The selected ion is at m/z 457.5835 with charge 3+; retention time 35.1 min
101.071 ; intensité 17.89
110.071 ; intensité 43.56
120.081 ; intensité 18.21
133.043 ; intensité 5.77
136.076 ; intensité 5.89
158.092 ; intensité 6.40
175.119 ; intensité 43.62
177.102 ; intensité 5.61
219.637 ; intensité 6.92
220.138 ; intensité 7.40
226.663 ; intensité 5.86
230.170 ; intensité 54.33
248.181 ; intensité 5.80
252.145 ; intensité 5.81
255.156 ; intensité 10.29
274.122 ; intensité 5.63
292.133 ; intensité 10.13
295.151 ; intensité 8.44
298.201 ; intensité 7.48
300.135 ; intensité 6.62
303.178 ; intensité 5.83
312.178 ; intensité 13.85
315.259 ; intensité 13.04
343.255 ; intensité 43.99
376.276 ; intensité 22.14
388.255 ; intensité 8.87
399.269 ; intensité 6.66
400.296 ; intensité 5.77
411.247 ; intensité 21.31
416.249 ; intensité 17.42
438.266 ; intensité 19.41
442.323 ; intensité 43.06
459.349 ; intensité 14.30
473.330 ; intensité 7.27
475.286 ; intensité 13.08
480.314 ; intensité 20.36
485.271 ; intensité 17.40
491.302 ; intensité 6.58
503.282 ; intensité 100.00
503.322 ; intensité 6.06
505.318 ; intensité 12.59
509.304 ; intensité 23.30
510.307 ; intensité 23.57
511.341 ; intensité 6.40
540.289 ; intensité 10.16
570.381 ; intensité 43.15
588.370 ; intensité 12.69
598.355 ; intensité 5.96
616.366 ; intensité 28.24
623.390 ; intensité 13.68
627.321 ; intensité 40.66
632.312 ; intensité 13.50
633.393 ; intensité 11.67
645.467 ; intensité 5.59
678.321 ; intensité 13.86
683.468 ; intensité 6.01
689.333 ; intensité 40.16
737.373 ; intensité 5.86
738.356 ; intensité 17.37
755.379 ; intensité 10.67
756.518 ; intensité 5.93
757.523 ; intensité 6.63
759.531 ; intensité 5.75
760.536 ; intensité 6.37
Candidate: (+229.16)-WSLQSEVHR
ID confidence: confident
Other possibilities: n/a
Mods: a TMT 6/10/11-plex tag on the N-terminus; Elemental formula: C58[13C]4H96N17[15N]O17; Theoretical neutral mass: 1369.7305 Da; Precursor error: -1.4 ppm; Explained intensity: 47%; Source protein: Fascin (FSCN1, A0ABI7WIB7); Protein positions: 101-109; Organism: Felis catus
Interpreted peaks: 175.12 (y1+) | 312.18 (y2+) | 411.25 (y3+) | 540.29 (y4+) | 627.32 (y5+) | 755.38 (y6+) | 416.25 (b1+) | 503.28 (b2+) | 616.37 (b3+) | 158.09 (y1-NH3+) | 295.15 (y2-NH3+) | 737.37 (y6-H2O+) | 738.36 (y6-NH3+) | 485.27 (b2-H2O+) | 598.36 (b3-H2O+) | 388.26 (a1+) | 475.29 (a2+) | 588.37 (a3+) | 101.07 (Q immonium) | 110.07 (H immonium) | 230.17 (tag ion)
Likely co-fragmented peptide: (+229.16)-IVQIGGSNAQR, 3+, precursor 457.93. Ions: 303.18 (y2+) | 442.32 (b2+) | 570.38 (b3+) | 632.31 (y6+) | 683.47 (b4+) | 689.33 (y7+)

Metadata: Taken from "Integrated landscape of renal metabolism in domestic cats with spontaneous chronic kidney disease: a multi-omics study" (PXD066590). The sample comes from Felis catus. Sample conditions: material: kidney medulla. The proteins underwent trypsin digestion. MS/MS acquired on Orbitrap Fusion Lumos.